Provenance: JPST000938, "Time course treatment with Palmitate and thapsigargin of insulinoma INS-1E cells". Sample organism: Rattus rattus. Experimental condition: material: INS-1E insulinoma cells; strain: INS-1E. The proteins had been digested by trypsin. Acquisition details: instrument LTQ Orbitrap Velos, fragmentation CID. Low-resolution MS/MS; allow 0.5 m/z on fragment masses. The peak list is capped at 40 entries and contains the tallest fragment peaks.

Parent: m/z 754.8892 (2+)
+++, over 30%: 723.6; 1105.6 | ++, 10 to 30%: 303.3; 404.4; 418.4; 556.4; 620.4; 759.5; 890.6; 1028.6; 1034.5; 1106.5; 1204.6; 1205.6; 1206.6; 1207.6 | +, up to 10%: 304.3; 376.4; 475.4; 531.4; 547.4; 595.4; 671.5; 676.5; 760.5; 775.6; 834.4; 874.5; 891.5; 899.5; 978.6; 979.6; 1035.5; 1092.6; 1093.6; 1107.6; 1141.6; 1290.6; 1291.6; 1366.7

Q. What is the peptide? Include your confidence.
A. (+304.21)-VAC(+57.02)DVEIDGAR
Conf.: near certain

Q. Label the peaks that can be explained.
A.
* 303.3 = y3
* 376.4 = a1
* 404.4 = b1
* 418.4 = y4
* 475.4 = b2
* 531.4 = y5
* 759.5 = y7
* 760.5 = y7 13C
* 874.5 = y8
* 978.6 = b6
* 979.6 = b6 13C
* 1034.5 = y9
* 1035.5 = y9 13C
* 1105.6 = y10
* 1106.5 = y10 13C
* 1206.6 = b8
* 1207.6 = b8 13C

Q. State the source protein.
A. Vacuolar protein sorting 13 homolog B (Vps13b, A0A8I5Y7Q0, Rattus norvegicus), residues 3918 to 3928 (not unique: other genes encoding it, 1).

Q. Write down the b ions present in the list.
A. b1, b2, b6 and b8.